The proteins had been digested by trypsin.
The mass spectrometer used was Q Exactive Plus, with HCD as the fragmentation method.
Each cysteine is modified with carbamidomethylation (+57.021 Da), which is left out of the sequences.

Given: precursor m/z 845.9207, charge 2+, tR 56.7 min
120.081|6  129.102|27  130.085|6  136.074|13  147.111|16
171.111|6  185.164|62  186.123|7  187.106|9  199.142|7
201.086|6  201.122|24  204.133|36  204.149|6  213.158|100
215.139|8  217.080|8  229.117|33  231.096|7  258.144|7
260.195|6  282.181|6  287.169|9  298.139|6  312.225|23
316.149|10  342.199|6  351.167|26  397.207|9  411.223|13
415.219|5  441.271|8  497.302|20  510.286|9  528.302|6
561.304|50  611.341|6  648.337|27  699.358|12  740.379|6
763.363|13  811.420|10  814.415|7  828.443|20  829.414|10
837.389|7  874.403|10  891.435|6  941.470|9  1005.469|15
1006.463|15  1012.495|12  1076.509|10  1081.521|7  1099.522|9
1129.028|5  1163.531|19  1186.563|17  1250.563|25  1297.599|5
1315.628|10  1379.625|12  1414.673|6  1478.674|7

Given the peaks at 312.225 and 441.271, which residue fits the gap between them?
Gap 129.046: glutamate (E), residue mass 129.043.

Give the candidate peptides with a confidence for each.
LVVESSANQDSPLM(+15.99)GK
P(correct): 0.99
Other contenders: -

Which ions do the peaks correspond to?
129.102 is y1-H2O, 130.085 is y1-NH3, 147.111 is y1, 185.164 is a2, 186.123 is y2-H2O, 187.106 is y2-NH3, 199.142 is VV internal, 201.122 is VE-CO internal, 204.133 is y2, 213.158 is b2, 217.080 is ES internal, 229.117 is VE internal, 287.169 is y3-CH4SO, 298.139 is VES-H2O internal, 312.225 is b3, 316.149 is VES internal, 351.167 is y3, 415.219 is VVES internal, 441.271 is b4, 510.286 is b5-H2O, 528.302 is b5, 561.304 is y5, 648.337 is y6, 763.363 is y7, 874.403 is y8-NH3, 891.435 is y8, 941.470 is y9-CH4SO, 1005.469 is y9, 1076.509 is y10, 1163.531 is y11, 1186.563 is y12-CH4SO, 1250.563 is y12, 1379.625 is y13, 1414.673 is y14-CH4SO, 1478.674 is y14

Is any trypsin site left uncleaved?
Missed cleavages: none.